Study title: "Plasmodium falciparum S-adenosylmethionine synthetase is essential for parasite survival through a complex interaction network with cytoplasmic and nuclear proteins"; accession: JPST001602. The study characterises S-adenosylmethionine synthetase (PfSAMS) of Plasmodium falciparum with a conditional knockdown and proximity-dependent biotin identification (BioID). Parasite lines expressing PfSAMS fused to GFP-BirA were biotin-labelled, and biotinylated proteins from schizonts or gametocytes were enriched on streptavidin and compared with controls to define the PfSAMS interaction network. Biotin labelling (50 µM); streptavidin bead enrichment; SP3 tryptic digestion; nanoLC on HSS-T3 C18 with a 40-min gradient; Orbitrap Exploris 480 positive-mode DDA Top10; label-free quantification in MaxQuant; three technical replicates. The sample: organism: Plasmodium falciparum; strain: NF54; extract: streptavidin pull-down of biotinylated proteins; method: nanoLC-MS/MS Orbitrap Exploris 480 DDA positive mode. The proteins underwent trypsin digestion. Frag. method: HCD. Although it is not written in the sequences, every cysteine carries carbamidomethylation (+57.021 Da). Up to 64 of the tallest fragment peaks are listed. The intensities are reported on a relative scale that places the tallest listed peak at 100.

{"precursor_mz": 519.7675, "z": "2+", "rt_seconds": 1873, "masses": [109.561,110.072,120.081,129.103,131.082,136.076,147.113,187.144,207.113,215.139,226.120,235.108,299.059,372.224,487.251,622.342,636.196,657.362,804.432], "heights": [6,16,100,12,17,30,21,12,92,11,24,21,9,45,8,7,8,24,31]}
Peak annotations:
- imm(F), 120.081
- y_1-H2O, 129.103
- y_1, 147.113
- a_2, 207.113
- int PQ, 226.120
- b_2, 235.108
- y_3, 372.224
- y_4, 487.251
- y_6, 657.362
- y_7, 804.432
Proposed peptides:
* SFFGLDPQK, probability 99%
Mods: none; Formula: C49H71N11O14; Error: +2.2 ppm; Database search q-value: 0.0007; Residues the ladder does not order: S1-F2, G4-L5, P7-Q8